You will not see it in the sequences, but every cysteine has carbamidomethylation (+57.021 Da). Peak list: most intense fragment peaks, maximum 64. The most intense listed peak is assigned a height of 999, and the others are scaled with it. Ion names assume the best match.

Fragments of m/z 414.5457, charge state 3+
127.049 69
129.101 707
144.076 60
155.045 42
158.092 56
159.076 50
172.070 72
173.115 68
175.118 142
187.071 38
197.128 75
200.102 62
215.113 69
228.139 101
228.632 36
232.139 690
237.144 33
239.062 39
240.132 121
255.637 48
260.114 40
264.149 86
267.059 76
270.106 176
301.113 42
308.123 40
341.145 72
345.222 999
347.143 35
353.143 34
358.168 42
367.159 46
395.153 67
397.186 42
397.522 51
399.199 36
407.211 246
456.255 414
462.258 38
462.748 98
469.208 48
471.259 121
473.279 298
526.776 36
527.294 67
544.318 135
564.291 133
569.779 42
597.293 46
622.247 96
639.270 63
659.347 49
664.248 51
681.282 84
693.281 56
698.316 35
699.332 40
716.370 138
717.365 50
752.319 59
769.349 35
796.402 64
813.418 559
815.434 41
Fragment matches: 175.118 y(1)+ +R, 232.139 y(2)+ +G, 345.222 y(3)+ +I, 173.115 y(3)++, 473.279 y(4)+ +Q, 237.144 y(4)++, 544.318 y(5)+ +A, 659.347 y(6)+ +D, 716.370 y(7)+ +G, 813.418 y(8)+ +P, 407.211 y(8)++, 471.259 y(9)++ +K, 564.291 y(11)++ +GE, 172.070 b(2)+ +NG, 301.113 b(3)+ +E, 698.316 b(7)+, 769.349 b(8)+ +A, 158.092 y(1)-NH3+, 215.113 y(2)-NH3+, 456.255 y(4)-NH3+, 228.632 y(4)-NH3++, 527.294 y(5)-NH3+, 264.149 y(5)-NH3++, 699.332 y(7)-NH3+, 796.402 y(8)-NH3+, 462.258 y(9)-H2O++, 462.748 y(9)-NH3++, 526.776 y(10)-H2O++, 155.045 b(2)-NH3+, 681.282 b(7)-NH3+, 341.145 b(7)-NH3++, 752.319 b(8)-NH3+, 144.076 a(2)+, 159.076 internal-GE-CO, 187.071 internal-GE, 200.102 internal-AQ, 270.106 internal-PGD
Rank 1: NGEKPGDAQIGR, 0.99
Modified residues: none; Molecular formula: C50H84N18O19; Theoretical neutral mass: 1240.6160 Da; Mass error: -0.6 ppm; Explained intensity: 72%; Protein: Eukaryotic translation initiation factor 3 subunit F (eif-3.F, Q18967); Location: 231-242; Precursor neutral mass: 1240.615 Da; Order not shown by the fragments: none

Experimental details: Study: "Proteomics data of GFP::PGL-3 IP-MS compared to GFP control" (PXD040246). Origin (species): Caenorhabditis elegans. Sample conditions: material: embryos; treatment: heat stress (26 °C); extract: GFP-Trap immunoprecipitation. The protein sample was treated with trypsin for digestion. MS instrument: Orbitrap Exploris 480 | fragmentation: HCD.